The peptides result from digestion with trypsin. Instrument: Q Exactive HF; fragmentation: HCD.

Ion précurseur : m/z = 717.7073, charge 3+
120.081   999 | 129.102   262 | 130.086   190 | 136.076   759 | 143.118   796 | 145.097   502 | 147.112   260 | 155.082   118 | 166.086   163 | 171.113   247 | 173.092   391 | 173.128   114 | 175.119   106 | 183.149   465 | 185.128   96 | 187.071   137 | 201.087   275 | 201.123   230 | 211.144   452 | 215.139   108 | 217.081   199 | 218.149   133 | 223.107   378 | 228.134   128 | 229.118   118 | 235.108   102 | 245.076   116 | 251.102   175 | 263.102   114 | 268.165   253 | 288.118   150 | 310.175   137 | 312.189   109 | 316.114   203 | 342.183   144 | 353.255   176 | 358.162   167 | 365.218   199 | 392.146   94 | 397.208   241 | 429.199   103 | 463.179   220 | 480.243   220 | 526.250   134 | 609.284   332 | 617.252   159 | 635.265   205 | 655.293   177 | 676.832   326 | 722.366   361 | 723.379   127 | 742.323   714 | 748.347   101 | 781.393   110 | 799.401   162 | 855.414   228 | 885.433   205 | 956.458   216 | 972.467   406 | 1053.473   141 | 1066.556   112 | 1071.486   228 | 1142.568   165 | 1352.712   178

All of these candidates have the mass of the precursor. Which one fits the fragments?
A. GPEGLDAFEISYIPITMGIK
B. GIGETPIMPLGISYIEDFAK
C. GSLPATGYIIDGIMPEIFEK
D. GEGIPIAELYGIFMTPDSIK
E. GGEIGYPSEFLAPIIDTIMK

Option: B; peptide: GIGETPIMPLGISYIEDFAK.

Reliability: 0.99
Fragment ions: imm(F) 120.081, y1-H2O 129.102, y1-NH3 130.086, imm(Y) 136.076, a2 143.118, y1 147.112, b2 171.113, internal PI-CO 183.149, internal GE 187.071, y2-NH3 201.123, internal PI 211.144, internal ED-CO 217.081, y2 218.149, internal SY-CO 223.107, b3 228.134, internal DF-CO 235.108, internal ED 245.076, internal SY 251.102, internal DF 263.102, internal PLG 268.165, internal GET 288.118, internal TPI 312.189, internal PIM 342.183, internal IED 358.162, y3 365.218, internal EDF 392.146, internal EDFA 463.179, y4 480.243, y5 609.284, y6 722.366, b8-H2O 781.393, b8 799.401, y7 885.433, y8 972.467, b11 1066.556, y10 1142.568, y12 1352.712